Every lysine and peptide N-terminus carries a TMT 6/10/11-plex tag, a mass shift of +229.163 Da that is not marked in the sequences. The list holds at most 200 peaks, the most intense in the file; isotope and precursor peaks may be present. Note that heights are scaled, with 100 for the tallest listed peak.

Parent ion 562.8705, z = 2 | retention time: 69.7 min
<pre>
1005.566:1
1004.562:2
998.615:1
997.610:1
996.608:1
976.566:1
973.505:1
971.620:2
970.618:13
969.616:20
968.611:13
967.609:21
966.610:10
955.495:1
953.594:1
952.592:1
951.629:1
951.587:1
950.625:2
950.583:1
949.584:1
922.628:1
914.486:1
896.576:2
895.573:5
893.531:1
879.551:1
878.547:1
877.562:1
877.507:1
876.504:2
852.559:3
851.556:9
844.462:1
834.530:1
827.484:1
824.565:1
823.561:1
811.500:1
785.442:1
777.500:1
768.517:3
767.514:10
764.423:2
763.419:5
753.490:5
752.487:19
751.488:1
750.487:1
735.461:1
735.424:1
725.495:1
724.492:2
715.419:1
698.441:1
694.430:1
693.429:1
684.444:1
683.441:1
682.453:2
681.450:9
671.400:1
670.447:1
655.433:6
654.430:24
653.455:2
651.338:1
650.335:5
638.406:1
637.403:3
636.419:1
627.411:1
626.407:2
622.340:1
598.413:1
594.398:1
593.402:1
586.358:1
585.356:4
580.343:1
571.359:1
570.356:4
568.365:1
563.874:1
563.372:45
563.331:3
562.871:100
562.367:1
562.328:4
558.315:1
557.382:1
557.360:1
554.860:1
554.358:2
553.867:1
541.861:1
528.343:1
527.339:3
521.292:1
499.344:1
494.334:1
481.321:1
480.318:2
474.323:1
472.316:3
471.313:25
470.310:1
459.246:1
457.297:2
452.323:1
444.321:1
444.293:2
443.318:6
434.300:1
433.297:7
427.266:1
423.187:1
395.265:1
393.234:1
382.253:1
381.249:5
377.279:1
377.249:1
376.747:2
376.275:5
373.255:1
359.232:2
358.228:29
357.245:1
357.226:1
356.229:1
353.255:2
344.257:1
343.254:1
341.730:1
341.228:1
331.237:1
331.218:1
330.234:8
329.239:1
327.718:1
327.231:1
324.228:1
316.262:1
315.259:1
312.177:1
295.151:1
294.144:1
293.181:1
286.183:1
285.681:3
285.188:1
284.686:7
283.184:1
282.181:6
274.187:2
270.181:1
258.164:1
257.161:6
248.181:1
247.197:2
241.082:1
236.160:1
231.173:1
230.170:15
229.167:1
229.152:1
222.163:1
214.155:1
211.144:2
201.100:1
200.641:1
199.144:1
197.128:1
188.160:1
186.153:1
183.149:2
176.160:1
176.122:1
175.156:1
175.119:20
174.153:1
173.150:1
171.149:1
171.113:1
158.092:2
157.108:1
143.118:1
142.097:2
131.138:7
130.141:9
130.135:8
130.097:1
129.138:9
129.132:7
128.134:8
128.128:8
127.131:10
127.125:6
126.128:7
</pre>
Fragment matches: [(126.128, "reporter ion"), (127.125, "reporter ion"), (127.131, "reporter ion"), (128.128, "reporter ion"), (128.134, "reporter ion"), (129.132, "reporter ion"), (129.138, "reporter ion"), (130.135, "reporter ion"), (130.141, "reporter ion"), (131.138, "reporter ion"), (143.118, "internal AV-CO"), (157.108, "y1-H2O+"), (158.092, "y1-NH3+"), (171.113, "internal AV"), (171.149, "internal VV-CO"), (175.119, "y1+"), (176.122, "y1+ iso1"), (183.149, "internal IP-CO"), (199.144, "internal VV"), (211.144, "internal IP"), (230.170, "tag ion"), (231.173, "tag ion iso1"), (257.161, "y2-NH3+"), (258.164, "y2-NH3+ iso1"), (270.181, "internal AVV"), (274.187, "y2+"), (282.181, "internal PIA"), (283.184, "internal PIA iso1"), (324.228, "internal IPI"), (327.718, "y6++"), (330.234, "a1+"), (331.237, "a1+ iso1"), (356.229, "y3-NH3+"), (358.228, "b1+"), (359.232, "b1+ iso1"), (373.255, "y3+"), (381.249, "internal PIAV"), (382.253, "internal PIAV iso1"), (395.265, "internal IPIA"), (427.266, "y4-NH3+"), (443.318, "a2+"), (444.293, "y4+"), (444.321, "a2+ iso1"), (471.313, "b2+"), (472.316, "b2+ iso1"), (480.318, "internal PIAVV"), (481.321, "internal PIAVV iso1"), (553.867, "parent-H2O++"), (554.358, "parent-NH3++"), (554.860, "parent-NH3++ iso1"), (557.382, "y5+"), (562.871, "parent++"), (563.372, "parent++ iso1"), (563.874, "parent++ iso2"), (568.365, "b3+"), (637.403, "y6-NH3+"), (638.406, "y6-NH3+ iso1"), (653.455, "a4+"), (654.430, "y6+"), (655.433, "y6+ iso1"), (681.450, "b4+"), (682.453, "b4+ iso1"), (724.492, "a5+"), (725.495, "a5+ iso1"), (735.461, "b5-NH3+"), (750.487, "y7-NH3+"), (751.488, "y7-NH3+ iso1"), (752.487, "b5+"), (753.490, "b5+ iso1"), (767.514, "y7+"), (768.517, "y7+ iso1"), (823.561, "a6+"), (824.565, "a6+ iso1"), (834.530, "b6-NH3+"), (851.556, "b6+"), (852.559, "b6+ iso1"), (922.628, "a7+"), (950.625, "b7+"), (951.629, "b7+ iso1")]
Best match: QIPIAVVR - firm, 99%
Precursor error: -1.4 ppm; Bonds covered: 7 of 7; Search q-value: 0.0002; Protein: Luciferin 4-monooxygenase (pdgy, Q9VXZ8); Location: 199-206; Protein's organism: Drosophila melanogaster; Measured neutral mass: 1123.726 Da; Stretches of unproven order: none

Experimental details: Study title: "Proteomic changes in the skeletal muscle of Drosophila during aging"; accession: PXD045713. The sample is from Drosophila melanogaster. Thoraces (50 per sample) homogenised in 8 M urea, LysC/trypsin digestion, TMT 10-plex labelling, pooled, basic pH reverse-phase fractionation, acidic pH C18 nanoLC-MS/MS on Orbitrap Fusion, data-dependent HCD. Sample details: run type: fraction series; strain: w1118; material: thorax (skeletal muscle), male; mixed conditions: age 1 week and 8 weeks; fraction: 2. The protease used was trypsin. Tandem mass spectra were obtained on Orbitrap Fusion by means of HCD fragmentation.